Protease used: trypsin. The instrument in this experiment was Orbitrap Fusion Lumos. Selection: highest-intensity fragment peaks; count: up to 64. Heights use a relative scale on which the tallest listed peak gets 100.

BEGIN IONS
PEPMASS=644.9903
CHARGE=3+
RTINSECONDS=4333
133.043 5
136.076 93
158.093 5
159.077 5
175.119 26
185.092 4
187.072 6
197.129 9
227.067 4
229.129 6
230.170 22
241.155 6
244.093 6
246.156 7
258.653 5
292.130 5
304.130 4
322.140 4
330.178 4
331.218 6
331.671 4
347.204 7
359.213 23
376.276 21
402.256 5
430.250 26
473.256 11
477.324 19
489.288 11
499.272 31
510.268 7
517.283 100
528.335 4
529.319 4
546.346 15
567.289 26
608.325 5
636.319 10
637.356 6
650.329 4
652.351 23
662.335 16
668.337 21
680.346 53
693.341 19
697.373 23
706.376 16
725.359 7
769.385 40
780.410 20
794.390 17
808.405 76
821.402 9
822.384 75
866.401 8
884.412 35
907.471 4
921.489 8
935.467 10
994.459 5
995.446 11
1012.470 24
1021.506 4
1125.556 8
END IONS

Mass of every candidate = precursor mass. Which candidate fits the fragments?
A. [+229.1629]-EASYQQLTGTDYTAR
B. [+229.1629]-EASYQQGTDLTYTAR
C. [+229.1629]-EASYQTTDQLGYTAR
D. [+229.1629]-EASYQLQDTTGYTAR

Option D. How many b and y ions does each candidate match? 11 for A, 10 for B, 11 for C and 16 for D.

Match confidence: very strong
What each peak is:
immonium Y	136.08
y1-NH3	158.09
int. AS	159.08
y1	175.12
y2-NH3	229.13
whole tag	230.17
int. QD	244.09
y2	246.16
int. YQ	292.13
int. ASY-H2O	304.13
int. ASY	322.14
y3-NH3	330.18
a1	331.22
y3	347.20
b1	359.21
a2	402.26
b2	430.25
a3	489.29
b3-H2O	499.27
y4	510.27
b3	517.28
y5	567.29
y6-H2O	650.33
a4	652.35
b4-H2O	662.34
y6	668.34
b4	680.35
y7	769.39
a5	780.41
b5	808.41
y8-H2O	866.40
y8	884.41
b6	921.49
y9-H2O	994.46
y9-NH3	995.45
y9	1012.47
y10	1125.56